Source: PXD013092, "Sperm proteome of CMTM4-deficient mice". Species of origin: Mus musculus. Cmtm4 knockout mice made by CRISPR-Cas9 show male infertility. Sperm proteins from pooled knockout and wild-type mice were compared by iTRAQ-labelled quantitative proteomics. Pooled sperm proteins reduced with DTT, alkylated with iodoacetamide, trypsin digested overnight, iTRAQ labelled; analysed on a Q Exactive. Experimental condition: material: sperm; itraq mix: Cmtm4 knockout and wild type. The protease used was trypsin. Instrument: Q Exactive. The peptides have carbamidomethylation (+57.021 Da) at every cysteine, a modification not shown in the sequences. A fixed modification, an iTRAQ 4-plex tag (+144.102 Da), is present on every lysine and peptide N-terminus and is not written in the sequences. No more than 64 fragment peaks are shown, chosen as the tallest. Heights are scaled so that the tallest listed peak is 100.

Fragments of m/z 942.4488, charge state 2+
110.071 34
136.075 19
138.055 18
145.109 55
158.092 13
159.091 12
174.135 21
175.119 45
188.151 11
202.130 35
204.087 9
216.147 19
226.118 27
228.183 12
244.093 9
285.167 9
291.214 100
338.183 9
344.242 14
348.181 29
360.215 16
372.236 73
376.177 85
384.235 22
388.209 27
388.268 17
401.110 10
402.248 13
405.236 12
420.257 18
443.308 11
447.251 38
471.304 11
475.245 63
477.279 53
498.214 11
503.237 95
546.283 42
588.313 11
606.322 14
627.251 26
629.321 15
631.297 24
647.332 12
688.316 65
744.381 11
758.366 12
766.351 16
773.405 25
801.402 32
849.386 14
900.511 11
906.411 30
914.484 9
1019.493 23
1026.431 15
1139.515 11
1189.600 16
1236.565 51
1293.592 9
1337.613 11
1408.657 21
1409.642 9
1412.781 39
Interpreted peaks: tag ion = 145.109; imm(W) = 159.091; a1 = 174.135; b1 = 202.130; DQ internal = 244.093; y1 = 291.214; a2 = 360.215; b2 = 388.209; y2-H2O = 402.248; y2 = 420.257; a3 = 475.245; y3 = 477.279; b3 = 503.237; y4-H2O = 588.313; y4 = 606.322; b4 = 631.297; b5 = 688.316; y5 = 766.351; a6 = 773.405; b6 = 801.402; y6-CH4SO = 849.386; y7-CH4SO = 906.411; b7 = 914.484; y8-CH4SO = 1019.493; y10-CH4SO = 1189.600; y10-NH3 = 1236.565
Putative peptide: GWDQGLLGM[+15.9949]CEGEK
Estimated confidence: 99%
Molecular formula: C74[13C]6H126N20[15N]2O26S2 | Calculated monoisotopic mass: 1882.8797 Da | Precursor mass error: +1.8 ppm | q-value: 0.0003 | Neutral mass: 1882.883 Da | Residues whose order the peaks leave open: G8-M9
Likely co-fragmented peptide: ACVATPLGNVEECYR (2+), giving y1 = 175.119; y2 = 338.183; b2 = 376.177; y3 = 498.214; b4 = 546.283; y4 = 627.251; b5 = 647.332; b6 = 744.381; y8 = 1026.431; y9 = 1139.515; y11 = 1337.613; y12 = 1408.657